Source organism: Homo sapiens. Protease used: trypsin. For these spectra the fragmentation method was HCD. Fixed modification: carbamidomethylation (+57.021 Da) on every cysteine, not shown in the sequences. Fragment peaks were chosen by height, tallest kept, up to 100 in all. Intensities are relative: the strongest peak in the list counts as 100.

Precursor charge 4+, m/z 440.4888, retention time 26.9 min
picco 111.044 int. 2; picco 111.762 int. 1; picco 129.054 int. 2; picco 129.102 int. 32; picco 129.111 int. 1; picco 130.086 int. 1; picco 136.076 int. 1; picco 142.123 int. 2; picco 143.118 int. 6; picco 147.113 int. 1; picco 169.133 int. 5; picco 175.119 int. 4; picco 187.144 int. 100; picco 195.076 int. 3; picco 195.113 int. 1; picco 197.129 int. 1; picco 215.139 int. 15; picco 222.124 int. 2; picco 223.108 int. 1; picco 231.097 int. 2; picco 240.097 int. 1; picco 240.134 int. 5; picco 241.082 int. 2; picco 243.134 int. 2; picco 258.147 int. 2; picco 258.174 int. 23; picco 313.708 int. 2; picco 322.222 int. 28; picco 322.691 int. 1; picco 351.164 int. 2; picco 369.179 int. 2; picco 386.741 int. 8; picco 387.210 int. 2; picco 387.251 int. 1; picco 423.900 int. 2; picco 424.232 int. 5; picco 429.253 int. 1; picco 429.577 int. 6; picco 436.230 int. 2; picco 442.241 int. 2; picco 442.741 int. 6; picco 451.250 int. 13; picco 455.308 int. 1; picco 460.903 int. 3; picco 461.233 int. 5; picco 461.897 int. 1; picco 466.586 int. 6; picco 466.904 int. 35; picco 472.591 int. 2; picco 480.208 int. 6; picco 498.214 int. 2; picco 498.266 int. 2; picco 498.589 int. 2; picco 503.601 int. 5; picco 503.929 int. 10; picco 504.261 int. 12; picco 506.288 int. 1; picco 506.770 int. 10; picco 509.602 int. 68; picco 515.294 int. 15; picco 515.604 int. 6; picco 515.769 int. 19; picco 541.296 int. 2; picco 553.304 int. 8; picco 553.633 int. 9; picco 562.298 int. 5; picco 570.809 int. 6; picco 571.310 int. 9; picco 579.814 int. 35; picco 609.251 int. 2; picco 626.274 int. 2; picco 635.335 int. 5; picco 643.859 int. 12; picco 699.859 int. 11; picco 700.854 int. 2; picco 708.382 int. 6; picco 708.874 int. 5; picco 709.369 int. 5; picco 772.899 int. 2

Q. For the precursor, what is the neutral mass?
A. 1757.926 Da = 4 × (m/z − 1.00728).

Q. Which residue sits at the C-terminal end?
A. The residue is lysine (K).

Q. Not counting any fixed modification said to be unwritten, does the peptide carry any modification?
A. No, nothing to report.

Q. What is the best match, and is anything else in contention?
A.
- TLEEKEQEEARLRK [0.99]

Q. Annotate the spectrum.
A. 129.102 y1-H2O, 130.086 y1-NH3, 147.113 y1, 187.144 a2, 197.129 b2-H2O, 215.139 b2, 240.134 int. EK-H2O, 243.134 int. LE, 258.147 int. EK, 313.708 y5-NH3²⁺, 322.222 y5²⁺, 386.741 y6²⁺, 429.577 y10³⁺, 436.230 prec-NH3⁴⁺, 472.591 y11³⁺, 506.288 y8-H2O²⁺, 515.294 y8²⁺, 515.604 y12³⁺, 553.304 y13³⁺, 570.809 y9-H2O²⁺, 571.310 y9-H2O²⁺ M+1, 579.814 y9²⁺, 643.859 y10²⁺, 708.382 y11²⁺, 772.899 y12²⁺

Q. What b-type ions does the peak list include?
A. b2.